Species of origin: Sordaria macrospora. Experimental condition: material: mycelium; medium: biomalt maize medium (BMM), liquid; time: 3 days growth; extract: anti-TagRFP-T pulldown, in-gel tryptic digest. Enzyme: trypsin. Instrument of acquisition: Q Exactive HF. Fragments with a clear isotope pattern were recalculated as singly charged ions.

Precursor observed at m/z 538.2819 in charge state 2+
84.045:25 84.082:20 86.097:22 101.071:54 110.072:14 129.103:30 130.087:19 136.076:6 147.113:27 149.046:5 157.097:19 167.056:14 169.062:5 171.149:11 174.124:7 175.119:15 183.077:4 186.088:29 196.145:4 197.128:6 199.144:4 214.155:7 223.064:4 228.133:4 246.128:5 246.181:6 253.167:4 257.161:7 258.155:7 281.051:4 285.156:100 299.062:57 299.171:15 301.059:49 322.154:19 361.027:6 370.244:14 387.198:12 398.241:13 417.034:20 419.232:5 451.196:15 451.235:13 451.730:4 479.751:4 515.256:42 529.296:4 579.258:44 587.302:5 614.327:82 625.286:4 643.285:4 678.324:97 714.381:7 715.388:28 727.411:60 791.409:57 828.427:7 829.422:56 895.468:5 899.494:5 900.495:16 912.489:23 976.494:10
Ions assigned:
  175.119 y1+ +R
  322.154 y2+ +M(+15.99)
  451.196 y3+ +E
  579.258 y4+ +Q
  678.324 y5+ +V
  791.409 y6+ +I
  976.494 y8+ +GQ
  157.097 b2+ +VG
  285.156 b3+ +Q
  398.241 b4+ +I
  258.155 y2-CH4SO+
  387.198 y3-CH4SO+
  515.256 y4-CH4SO+
  614.327 y5-CH4SO+
  727.411 y6-CH4SO+
  451.235 y7-H2O++
  912.489 y8-CH4SO+
  129.103 a2+
  257.161 a3+
  370.244 a4+
  299.171 internal-GQI
  84.045 imm E-H2O
  86.097 imm L/I
  101.071 imm Q
Candidate: VGQIVQEM(+15.99)R
How sure: 99%
Mods: oxidation on M8 | Molecular formula: C44H78N14O15S | Calculated monoisotopic mass: 1074.5492 Da | Source protein: Elongation factor 2 (SMACR_00852, A0A8S9A7J5) | Location: 817-825